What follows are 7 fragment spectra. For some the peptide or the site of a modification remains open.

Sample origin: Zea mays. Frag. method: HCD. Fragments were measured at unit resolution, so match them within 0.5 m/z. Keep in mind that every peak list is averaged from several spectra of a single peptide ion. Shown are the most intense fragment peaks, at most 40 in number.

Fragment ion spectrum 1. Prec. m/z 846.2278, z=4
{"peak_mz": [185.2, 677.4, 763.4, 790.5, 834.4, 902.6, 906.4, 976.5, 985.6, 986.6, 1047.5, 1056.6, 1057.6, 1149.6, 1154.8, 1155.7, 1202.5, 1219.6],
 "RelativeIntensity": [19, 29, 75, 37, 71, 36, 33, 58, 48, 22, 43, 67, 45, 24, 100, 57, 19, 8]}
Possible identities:
1. AHLLQLLLTAPPLIQAQLSEALAAAAASDFPAR (weak)
Peak identities: y7 = 763.4, y8 = 834.4, y10 = 976.5, y11 = 1047.5, y23(2+) = 1154.8, b8 = 902.6, b9-18 = 985.6, b10-18 = 1056.6

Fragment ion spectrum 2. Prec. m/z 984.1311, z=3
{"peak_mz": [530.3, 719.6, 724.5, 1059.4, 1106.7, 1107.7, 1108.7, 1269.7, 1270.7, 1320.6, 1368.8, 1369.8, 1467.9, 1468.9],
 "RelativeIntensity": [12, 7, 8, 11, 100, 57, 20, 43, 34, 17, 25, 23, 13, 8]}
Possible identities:
1. C[+57.0215]GSNGVGQSDGGPFYVVYPLDGLDHIAR (weak)
Peak identities: y6 = 724.5, y10 = 1106.7, y11 = 1269.7, y12 = 1368.8, y13 = 1467.9, b14 = 1320.6, b12-17 = 1059.4, y10+i = 1107.7, y11+i = 1270.7, y12+i = 1369.8, y13+i = 1468.9

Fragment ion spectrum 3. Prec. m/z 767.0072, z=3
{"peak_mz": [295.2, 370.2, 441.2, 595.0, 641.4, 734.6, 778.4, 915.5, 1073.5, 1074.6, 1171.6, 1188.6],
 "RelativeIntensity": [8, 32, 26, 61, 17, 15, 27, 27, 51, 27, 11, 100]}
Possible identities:
1. EGGGSAAEEPLLN[+0.9840]GTHESADGSGR (weak)
Peak identities: y8 = 778.4, y9 = 915.5, y11 = 1073.5, y12 = 1188.6, y12(2+) = 595.0, y12-17 = 1171.6, b5-18 = 370.2, b6-18 = 441.2, b8-18 = 641.4, y11+i = 1074.6

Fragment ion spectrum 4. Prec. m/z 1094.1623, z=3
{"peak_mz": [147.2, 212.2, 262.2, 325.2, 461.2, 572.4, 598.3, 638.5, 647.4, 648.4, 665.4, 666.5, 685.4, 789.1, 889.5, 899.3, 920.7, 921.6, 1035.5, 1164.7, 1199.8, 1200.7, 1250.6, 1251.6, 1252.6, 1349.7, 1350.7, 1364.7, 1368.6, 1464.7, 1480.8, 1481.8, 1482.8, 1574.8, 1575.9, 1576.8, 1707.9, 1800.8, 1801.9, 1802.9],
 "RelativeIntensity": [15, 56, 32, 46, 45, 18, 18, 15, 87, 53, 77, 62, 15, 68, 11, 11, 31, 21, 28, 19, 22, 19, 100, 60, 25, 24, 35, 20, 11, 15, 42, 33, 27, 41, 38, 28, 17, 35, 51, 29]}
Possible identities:
1. DEPHSVPGSTNGTSIPEPNISEN[+0.9840]GSSVEAQDK (moderate)
2. DEPHSVPGSTN[+0.9840]GTSIPEPNISENGSSVEAQDK (very weak)
The doubt is over which residue is modified.
Peak identities for the first candidate: y1 = 147.2, y2 = 262.2, y4 = 461.2, y9 = 920.7, y10 = 1035.5, y11 = 1164.7, y12 = 1251.6, y13 = 1364.7, y17 = 1801.9, b6 = 665.4, b16(2+) = 789.1, b6-18 = 647.4, y9+i = 921.6, y12+i = 1252.6

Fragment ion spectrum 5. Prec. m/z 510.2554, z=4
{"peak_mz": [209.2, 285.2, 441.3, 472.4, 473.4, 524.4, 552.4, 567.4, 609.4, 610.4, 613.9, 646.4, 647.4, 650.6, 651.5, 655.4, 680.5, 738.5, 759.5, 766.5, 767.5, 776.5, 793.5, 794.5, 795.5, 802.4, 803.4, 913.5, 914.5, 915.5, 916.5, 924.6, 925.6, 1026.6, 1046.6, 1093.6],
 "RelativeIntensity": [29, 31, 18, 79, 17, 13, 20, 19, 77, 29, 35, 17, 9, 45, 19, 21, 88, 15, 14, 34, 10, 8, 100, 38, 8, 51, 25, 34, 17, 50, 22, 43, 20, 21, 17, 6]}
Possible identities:
1. AQGVFHVDM[+15.9949]IMLAHNPGGK (moderate)
2. AQGVFHVDMIM[+15.9949]LAHNPGGK (very weak)
The doubt is over which residue is modified.
From protein: Caffeic acid 3-O-methyltransferase (COMT, Q06509)
Peak identities for the first candidate: y5 = 472.4, y6 = 609.4, y7 = 680.5, y8 = 793.5, y9 = 924.6, y12(2+) = 650.6, y17(3+) = 613.9, y8-17 = 776.5, y14-18(2+) = 759.5, y5+i = 473.4, y6+i = 610.4, y8+i = 794.5, y9+i = 925.6

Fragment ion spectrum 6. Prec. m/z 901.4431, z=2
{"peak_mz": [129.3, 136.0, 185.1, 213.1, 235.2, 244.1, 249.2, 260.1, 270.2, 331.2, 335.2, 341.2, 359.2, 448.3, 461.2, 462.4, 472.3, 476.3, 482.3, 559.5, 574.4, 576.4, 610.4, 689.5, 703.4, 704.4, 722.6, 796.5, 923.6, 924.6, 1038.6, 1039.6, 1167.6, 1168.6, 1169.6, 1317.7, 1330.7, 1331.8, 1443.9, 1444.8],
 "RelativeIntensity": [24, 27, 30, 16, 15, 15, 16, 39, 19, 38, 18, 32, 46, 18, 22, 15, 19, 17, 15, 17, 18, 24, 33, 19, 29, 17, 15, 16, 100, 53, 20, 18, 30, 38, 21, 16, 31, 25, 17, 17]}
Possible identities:
1. DSGVLYEDPHIQIGMK (very strong)
PTMs: none
Theoretical neutral mass: 1800.8716 Da
Peak identities: y3 = 335.2, y4 = 448.3, y5 = 576.4, y6 = 689.5, y8 = 923.6, y9 = 1038.6, y10 = 1167.6, y11 = 1330.7, y12 = 1443.9, y12(2+) = 722.6, b3 = 260.1, b4 = 359.2, b5 = 472.3, b2-18 = 185.1, b4-18 = 341.2, a4 = 331.2, imm(Y) = 136.0, y8+i = 924.6, y11+i = 1331.8, y12+i = 1444.8

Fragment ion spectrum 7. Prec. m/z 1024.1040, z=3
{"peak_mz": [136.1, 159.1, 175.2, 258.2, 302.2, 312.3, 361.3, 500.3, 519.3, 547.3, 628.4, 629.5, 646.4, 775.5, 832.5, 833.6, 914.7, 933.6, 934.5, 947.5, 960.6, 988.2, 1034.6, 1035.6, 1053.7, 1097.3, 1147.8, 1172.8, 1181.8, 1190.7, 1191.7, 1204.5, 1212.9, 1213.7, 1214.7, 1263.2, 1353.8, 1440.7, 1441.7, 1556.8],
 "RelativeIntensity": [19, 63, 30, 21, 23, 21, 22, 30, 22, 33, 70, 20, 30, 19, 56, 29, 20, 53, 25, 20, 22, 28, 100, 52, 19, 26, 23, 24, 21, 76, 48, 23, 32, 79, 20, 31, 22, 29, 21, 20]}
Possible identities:
1. ASSDWVMTSMM[+15.9949]NGTDSYGVTTGFGATSHR (moderate)
2. ASSDWVMTSM[+15.9949]MNGTDSYGVTTGFGATSHR (very weak)
The doubt is over which residue is modified.
Peak identities for the first candidate: y1 = 175.2, y2 = 312.3, y4 = 500.3, y6 = 628.4, y7 = 775.5, y8 = 832.5, y9 = 933.6, y10 = 1034.6, y12 = 1190.7, y13 = 1353.8, y14 = 1440.7, y18(2+) = 914.7, y19(2+) = 988.2, y20(2+) = 1053.7, y21(2+) = 1097.3, y22(2+) = 1147.8, b4 = 361.3, b5 = 547.3, b6 = 646.4, b9-18 = 947.5, b18-18(2+) = 960.6, a5 or y15(3+) = 519.3, y23(2+) or b23-18(2+) = 1212.9, imm(Y) = 136.1, y6+i = 629.5, y8+i = 833.6, y9+i = 934.5, y10+i = 1035.6, y12+i = 1191.7, y14+i = 1441.7